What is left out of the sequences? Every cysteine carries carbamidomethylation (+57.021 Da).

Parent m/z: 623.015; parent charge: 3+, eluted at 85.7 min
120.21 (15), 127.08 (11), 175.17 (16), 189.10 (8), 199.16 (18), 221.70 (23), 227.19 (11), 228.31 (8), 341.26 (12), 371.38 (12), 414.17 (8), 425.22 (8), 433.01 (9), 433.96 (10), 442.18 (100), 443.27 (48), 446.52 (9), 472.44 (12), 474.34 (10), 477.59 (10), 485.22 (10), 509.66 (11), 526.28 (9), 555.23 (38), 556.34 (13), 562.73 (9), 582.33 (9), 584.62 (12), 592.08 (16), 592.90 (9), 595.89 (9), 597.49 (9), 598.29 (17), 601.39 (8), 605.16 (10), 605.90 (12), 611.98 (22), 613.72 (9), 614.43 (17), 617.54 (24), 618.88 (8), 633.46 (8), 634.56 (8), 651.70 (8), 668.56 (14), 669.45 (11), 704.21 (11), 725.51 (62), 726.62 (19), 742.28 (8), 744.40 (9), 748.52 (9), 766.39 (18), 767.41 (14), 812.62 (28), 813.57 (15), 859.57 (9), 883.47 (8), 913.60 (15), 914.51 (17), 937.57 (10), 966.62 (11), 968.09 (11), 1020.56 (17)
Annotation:
175.17: y1+
555.23: y5+
668.56: y6+
725.51: y7+
812.62: y8+
913.60: y9+
414.17: b5+
883.47: b10+
633.46: y13-H2O++
766.39: b9-H2O+
127.08: a2+
442.18: y4+ or b10++
556.34: y5+ isotope
726.62: y7+ isotope
813.57: y8+ isotope
Matches:
* GPGSDVALSVATSGLLPVAR 99%
Mods: none
Formula: C81H139N23O27
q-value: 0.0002
Neutral mass: 1866.023 Da

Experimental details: The sample was prepared from Methylorubrum extorquens PA1. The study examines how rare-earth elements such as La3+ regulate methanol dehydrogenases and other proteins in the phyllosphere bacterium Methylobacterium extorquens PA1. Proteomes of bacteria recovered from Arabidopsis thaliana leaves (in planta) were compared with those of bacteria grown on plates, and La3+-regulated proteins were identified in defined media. Experimental condition: strain: PA1; material: bacterial cells; setting: in planta (Arabidopsis thaliana phyllosphere). Digestion enzyme: trypsin. MS instrument: Orbitrap Fusion | fragmentation: HCD. Fragment tolerance: 0.5 m/z.